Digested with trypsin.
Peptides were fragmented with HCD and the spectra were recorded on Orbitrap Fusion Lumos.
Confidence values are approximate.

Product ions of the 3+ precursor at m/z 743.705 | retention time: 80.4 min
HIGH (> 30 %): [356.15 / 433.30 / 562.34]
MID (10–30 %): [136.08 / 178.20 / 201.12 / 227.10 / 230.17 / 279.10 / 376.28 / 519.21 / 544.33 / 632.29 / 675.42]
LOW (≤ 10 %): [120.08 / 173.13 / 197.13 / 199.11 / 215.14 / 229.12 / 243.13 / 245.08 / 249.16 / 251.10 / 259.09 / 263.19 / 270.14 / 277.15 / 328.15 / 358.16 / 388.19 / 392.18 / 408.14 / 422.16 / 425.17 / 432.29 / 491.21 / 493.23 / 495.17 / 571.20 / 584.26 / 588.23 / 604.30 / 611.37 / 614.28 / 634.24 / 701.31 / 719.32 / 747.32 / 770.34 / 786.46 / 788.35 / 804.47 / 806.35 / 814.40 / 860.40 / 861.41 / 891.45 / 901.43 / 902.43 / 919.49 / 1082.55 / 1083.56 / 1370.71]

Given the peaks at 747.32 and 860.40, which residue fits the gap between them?
Between the peaks lies a gap of 113.08, matching leucine or isoleucine (L/I), for which the residue mass is 113.08.

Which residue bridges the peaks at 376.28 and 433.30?
They sit 57.02 apart, and that matches glycine (G) (residue mass 57.02).

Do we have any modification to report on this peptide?
Yes, it has a TMT 6/10/11-plex tag on K17.

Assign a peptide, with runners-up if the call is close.
1) DLPEEYLSSIYDEIEGK(+229.16): 0.99

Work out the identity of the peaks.
y1 (376.28); y2 (433.30); y3 (562.34); y4 (675.42); y5 (804.47); y6 (919.49); y7 (1082.55); b2 (229.12); b5 (584.26); b6 (747.32); b7 (860.40); y3-H2O (544.33); y5-H2O (786.46); a2 (201.12); a6 (719.32); int. PE-CO (199.11); int. EI-CO (215.14); int. PE (227.10); int. EI (243.13); int. DE (245.08); int. YL-CO (249.16); int. YD-CO (251.10); int. EE (259.09); int. YL (277.15); int. YD (279.10); int. PEE (356.15); int. DEI (358.16); int. IYD (392.18); int. YDE (408.14); int. EEY (422.16); int. EYLS (493.23); int. PEEY (519.21); int. PEEYL (632.29); imm(Y) (136.08); intact tag (230.17); y7 M+1 (1083.56)